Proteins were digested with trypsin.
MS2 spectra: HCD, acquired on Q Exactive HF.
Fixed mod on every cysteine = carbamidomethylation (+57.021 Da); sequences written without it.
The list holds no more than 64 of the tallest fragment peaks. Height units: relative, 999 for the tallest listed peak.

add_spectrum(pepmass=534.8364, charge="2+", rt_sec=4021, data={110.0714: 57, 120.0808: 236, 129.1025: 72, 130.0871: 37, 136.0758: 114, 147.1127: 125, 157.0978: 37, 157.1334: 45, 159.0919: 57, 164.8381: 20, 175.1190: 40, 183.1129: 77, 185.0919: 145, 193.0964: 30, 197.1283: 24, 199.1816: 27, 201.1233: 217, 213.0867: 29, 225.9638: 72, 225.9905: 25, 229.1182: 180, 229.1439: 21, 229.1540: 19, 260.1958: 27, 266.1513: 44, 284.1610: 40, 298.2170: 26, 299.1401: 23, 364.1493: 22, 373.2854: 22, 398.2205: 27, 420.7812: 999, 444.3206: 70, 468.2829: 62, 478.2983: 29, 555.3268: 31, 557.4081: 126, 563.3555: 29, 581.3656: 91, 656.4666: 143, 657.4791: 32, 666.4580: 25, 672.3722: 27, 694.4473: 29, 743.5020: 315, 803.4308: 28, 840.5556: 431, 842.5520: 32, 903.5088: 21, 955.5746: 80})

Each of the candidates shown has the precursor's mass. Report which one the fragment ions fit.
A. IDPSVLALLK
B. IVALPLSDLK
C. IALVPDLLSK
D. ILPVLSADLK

IDPSVLALLK, listed as A.

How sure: 99%
Annotation:
mz,ion
420.7812,y8++
840.5556,y8+
743.5020,y7+
201.1233,a2+
229.1182,b2+
185.0919,internal PS
656.4666,y6+
557.4081,y5+
147.1127,y1+
581.3656,internal PSVLAL
955.5746,y9+
129.1025,y1-H2O+
444.3206,y4+
468.2829,internal PSVLA
266.1513,internal PSV-H2O
284.1610,internal PSV
130.0871,y1-NH3+
157.0978,internal PS-CO
213.0867,internal DP
478.2983,y9++
260.1958,y2+
373.2854,y3+